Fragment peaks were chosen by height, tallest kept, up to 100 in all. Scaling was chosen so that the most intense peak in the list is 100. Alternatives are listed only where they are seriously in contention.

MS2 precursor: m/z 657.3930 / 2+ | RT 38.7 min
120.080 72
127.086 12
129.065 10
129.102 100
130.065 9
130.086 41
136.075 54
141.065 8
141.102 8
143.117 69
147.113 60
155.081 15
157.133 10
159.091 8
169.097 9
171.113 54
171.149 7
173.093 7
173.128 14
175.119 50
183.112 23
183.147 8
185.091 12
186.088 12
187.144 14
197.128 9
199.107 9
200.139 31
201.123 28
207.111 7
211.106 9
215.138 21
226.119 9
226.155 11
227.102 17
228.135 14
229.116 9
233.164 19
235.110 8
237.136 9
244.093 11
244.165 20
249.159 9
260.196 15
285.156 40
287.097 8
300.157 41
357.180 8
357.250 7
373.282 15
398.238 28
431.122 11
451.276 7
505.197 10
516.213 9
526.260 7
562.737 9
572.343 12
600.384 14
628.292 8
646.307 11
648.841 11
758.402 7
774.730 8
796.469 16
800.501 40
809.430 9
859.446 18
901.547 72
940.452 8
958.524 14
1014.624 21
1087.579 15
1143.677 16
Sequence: GIEITSLSRPIK
How sure: very strong
Alternatives: -
Mods: none; Calculated monoisotopic mass: 1312.7715 Da; Precursor mass error: -0.0 ppm; Explained intensity: 39%; Neutral mass: 1312.771 Da
Ion assignments: 129.102 (y1-H2O+) | 130.086 (y1-NH3+) | 143.117 (a2+) | 147.113 (y1+) | 171.113 (b2+) | 260.196 (y2+) | 300.157 (b3+) | 357.250 (y3+) | 451.276 (y8++) | 572.343 (y10++) | 600.384 (y5+) | 800.501 (y7+) | 901.547 (y8+) | 1014.624 (y9+) | 1143.677 (y10+)

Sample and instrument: The sample under study is from Arabidopsis thaliana. Cleaved with trypsin. Peptides were fragmented with HCD and the spectra were recorded on Orbitrap Exploris 480.